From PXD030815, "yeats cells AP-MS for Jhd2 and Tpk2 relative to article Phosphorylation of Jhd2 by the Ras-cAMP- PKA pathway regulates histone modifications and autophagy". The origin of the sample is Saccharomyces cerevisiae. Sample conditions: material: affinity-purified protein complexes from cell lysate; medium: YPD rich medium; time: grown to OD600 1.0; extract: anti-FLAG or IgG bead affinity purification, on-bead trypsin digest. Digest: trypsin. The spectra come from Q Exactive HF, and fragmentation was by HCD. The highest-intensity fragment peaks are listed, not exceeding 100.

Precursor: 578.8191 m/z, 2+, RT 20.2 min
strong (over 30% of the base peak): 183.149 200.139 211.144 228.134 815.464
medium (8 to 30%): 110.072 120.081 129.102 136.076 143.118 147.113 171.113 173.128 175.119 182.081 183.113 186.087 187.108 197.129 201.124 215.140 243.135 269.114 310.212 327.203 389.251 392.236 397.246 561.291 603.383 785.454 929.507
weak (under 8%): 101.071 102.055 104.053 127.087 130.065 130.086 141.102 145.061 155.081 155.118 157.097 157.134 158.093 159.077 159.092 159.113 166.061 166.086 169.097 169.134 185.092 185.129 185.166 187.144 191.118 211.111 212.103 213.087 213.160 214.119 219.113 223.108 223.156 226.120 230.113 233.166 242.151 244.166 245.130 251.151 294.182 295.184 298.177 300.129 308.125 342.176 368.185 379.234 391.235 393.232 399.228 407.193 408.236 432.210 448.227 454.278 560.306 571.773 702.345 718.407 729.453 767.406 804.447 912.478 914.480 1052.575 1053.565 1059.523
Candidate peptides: {"NINPDTITIR": 0.99}
Monoisotopic mass: 1155.6248 Da
Precursor error: -1.0 ppm
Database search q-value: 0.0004
Source protein: C-1-tetrahydrofolate synthase, mitochondrial (MIS1, P09440)
Location: 551-560
Protein's organism: Saccharomyces cerevisiae
Specificity: one end was not made by the enzyme
Identified fragments: 175.119 (y1), 389.251 (y3), 603.383 (y5), 718.407 (y6), 815.464 (y7), 408.236 (y7++), 929.507 (y8), 228.134 (b2), 342.176 (b3), 158.093 (y1-NH3), 399.228 (y7-H2O++), 912.478 (y8-NH3), 200.139 (a2)